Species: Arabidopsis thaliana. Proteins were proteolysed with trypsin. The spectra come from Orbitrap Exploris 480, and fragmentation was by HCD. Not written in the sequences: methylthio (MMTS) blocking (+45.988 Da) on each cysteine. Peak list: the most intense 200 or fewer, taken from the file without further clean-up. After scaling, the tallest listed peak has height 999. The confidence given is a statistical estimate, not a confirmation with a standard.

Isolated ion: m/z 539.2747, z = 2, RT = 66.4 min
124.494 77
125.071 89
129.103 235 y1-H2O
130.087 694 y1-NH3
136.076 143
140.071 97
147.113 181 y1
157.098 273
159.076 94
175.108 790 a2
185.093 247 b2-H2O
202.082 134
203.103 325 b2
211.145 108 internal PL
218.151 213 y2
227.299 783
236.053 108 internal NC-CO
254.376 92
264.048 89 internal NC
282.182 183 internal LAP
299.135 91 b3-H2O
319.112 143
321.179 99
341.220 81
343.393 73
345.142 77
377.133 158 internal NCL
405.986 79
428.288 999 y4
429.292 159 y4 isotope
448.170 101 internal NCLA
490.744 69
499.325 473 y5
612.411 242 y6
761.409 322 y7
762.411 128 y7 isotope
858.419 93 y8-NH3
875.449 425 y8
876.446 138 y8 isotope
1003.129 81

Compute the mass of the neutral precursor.
Result 1076.535 Da; calc: (m/z − 1.00728) × 2.

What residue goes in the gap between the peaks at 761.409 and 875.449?
Observed difference: 114.040. Matching residue: asparagine (N). Residue mass: 114.043.

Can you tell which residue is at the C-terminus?
K (lysine).

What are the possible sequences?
{"TTNCLAPLAK": "almost certain, 99%"}

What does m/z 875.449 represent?
Ion y8 is the peak at m/z 875.449: the last 8 residues (NCLAPLAK), charge 1+.

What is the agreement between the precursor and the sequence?
That is an error of -0.9 ppm, since the calculated m/z is 539.2752.

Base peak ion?
m/z 428.288: y4, the last 4 residues (PLAK), charge 1+.

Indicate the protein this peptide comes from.
Glyceraldehyde-3-phosphate dehydrogenase GAPC2, cytosolic (GAPC2, Q9FX54), residues 157 to 166 (other genes whose proteins hold it: 12).